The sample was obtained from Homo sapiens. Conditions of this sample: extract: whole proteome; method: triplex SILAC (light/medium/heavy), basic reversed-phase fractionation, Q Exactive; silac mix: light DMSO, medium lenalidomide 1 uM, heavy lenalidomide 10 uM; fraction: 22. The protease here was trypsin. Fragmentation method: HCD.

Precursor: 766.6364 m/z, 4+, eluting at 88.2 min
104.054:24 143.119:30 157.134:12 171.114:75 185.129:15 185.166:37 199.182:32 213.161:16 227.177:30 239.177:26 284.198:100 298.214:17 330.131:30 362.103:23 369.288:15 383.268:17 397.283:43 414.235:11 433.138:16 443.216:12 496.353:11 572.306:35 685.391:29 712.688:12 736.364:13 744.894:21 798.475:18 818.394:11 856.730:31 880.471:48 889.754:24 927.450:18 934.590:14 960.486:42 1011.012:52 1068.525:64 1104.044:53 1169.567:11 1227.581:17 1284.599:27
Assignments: 880.471 = y17^2; 960.486 = y18^2 +C[Carbamidomethyl]; 1011.012 = y19^2 +T; 1068.525 = y20^2 +D; 712.688 = y20^3; 1104.044 = y21^2 +A; 736.364 = y21^3; 1169.567 = y22^2 +M; 818.394 = y23^3 +D; 1284.599 = y24^2 +D; 856.730 = y24^3; 889.754 = y25^3 +V; 927.450 = y26^3 +L; 171.114 = b2 +VA; 284.198 = b3 +I; 397.283 = b4 +L; 496.353 = b5 +V; 143.119 = a2; 104.054 = Imm-M
Matches:
  VAILVDDMADTC[Carbamidomethyl]VTIC[Carbamidomethyl]LAADKLLSAGATR: 0.90
Elemental formula: C129H223N35O44S3
Theoretical neutral mass: 3062.5450 Da
Share of listed intensity explained: 61%
Protein: Ribose-phosphate pyrophosphokinase 3 (PRPS1L1, P21108)
Species: Homo sapiens
Observed mass: 3062.516 Da
Order taken from the database: V1-A2, V13-R29